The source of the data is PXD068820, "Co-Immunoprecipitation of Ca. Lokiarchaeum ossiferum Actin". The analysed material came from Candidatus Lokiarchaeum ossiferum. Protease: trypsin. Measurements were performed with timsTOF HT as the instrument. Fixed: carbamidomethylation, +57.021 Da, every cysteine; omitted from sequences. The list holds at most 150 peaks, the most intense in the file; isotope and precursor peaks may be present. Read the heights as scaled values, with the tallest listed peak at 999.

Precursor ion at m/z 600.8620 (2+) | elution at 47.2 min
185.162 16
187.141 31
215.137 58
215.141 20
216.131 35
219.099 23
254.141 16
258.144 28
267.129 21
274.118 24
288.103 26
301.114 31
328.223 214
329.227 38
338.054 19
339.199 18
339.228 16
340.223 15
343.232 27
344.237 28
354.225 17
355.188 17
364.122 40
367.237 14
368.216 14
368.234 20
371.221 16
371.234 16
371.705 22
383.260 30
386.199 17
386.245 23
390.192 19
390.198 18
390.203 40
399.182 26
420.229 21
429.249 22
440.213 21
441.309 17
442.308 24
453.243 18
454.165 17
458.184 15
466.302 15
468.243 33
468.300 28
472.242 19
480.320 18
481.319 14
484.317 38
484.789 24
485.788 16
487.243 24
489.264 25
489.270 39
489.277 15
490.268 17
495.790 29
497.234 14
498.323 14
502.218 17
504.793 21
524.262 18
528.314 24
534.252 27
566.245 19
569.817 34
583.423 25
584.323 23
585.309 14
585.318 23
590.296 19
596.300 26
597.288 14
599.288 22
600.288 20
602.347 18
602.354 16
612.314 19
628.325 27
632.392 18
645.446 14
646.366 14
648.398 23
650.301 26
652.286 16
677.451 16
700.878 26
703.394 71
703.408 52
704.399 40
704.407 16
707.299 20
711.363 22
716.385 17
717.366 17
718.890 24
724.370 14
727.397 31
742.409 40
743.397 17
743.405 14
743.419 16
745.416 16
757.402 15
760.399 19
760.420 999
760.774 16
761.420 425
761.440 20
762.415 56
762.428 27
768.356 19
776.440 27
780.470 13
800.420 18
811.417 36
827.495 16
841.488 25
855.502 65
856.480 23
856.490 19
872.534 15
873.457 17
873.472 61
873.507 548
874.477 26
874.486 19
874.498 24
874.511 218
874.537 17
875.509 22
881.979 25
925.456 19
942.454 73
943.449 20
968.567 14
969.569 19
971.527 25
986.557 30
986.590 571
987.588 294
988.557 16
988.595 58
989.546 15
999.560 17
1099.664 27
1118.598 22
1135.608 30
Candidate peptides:
* TILIGTLVNEK | very high
Mods: none | Explained intensity: 57% | Bonds covered: 7 of 10 | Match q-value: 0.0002 | Protein's organism: Candidatus Lokiarchaeum | Measured neutral mass: 1199.709 Da | Stretches of unproven order: T6-L7, N9-K11
What each peak is:
* 390.198 = y3
* 489.264 = y4
* 703.394 = y6
* 760.420 = y7
* 873.507 = y8
* 986.590 = y9
* 1099.664 = y10
* 215.141 = b2
* 328.223 = b3
* 441.309 = b4
* 498.323 = b5
* 258.144 = y2-H2O
* 472.242 = y4-NH3
* 585.318 = y5-NH3
* 742.409 = y7-H2O
* 743.397 = y7-NH3
* 371.705 = y7-H2O++
* 855.502 = y8-H2O
* 856.480 = y8-NH3
* 968.567 = y9-H2O
* 969.569 = y9-NH3
* 484.789 = y9-H2O++
* 480.320 = b5-H2O
* 187.141 = a2
* 329.227 = b3 13C
* 490.268 = y4 13C
* 704.399 = y6 13C
* 743.419 = y7-H2O 13C
* 761.420 = y7 13C
* 762.428 = y7 13C2
* 987.588 = y9 13C
* 988.595 = y9 13C2